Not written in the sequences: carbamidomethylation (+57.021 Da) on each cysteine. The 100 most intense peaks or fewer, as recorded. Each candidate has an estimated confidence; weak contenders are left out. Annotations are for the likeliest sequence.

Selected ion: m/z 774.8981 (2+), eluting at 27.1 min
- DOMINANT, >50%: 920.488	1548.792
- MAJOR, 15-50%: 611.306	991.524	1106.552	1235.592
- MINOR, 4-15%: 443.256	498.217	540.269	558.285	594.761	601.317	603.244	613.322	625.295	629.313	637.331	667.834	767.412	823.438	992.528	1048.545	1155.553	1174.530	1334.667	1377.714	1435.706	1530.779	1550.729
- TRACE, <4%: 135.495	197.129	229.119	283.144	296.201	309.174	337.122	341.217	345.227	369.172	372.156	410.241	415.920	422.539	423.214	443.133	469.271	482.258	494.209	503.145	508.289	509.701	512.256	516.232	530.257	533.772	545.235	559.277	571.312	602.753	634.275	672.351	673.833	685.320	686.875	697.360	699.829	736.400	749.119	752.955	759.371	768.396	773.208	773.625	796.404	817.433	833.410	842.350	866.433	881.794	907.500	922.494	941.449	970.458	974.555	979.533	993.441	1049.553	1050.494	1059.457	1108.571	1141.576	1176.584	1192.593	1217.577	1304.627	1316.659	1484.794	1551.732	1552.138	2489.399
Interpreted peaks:
| m/z | ion |
|---|---|
| 345.227 | y3 |
| 508.289 | y4 |
| 637.331 | y5 |
| 736.400 | y6 |
| 823.438 | y7 |
| 920.488 | y8 |
| 991.524 | y9 |
| 1106.552 | y10 |
| 1235.592 | y11 |
| 1334.667 | y12 |
| 667.834 | y12²⁺ |
| 1435.706 | y13 |
| 443.256 | b4 |
| 558.285 | b5 |
| 629.313 | b6 |
| 1217.577 | y11-H2O |
| 1316.659 | y12-H2O |
| 197.129 | b2-H2O |
| 296.201 | b3-H2O |
| 540.269 | b5-H2O |
| 611.306 | b6-H2O |
| 601.317 | a6 |
| 1548.792 | precursor |
| 229.119 | VE internal |
| 992.528 | y9 isotope |
Leading candidate: LTVEDAPSVEYVAR
Certainty: 0.99
Modifications: none; Molecular formula: C68H109N17O24; Calculated monoisotopic mass: 1547.7831 Da; Error: -1.0 ppm; Backbone bonds with an ion: 11 of 13; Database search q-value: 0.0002; Observed mass: 1547.782 Da

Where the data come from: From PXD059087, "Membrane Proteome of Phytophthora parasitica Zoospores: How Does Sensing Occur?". The sample analysed here came from Phytophthora nicotianae. The protein sample was treated with trypsin for digestion. For these measurements the instrument was timsTOF Pro.